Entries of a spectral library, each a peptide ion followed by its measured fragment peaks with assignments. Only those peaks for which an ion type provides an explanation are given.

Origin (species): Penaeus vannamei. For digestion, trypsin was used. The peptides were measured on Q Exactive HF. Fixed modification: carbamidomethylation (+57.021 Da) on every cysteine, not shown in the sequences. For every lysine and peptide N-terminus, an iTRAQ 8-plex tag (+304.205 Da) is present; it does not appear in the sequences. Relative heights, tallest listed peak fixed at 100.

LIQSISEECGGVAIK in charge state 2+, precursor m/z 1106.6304
390.299 15 a1
418.293 100 b1
451.315 59 y1
531.379 35 b2
564.397 12 y2
635.437 15 y3
659.439 21 b3
728.463 9 b4-H2O
746.470 14 b4
859.555 10 b5
How sure: 99%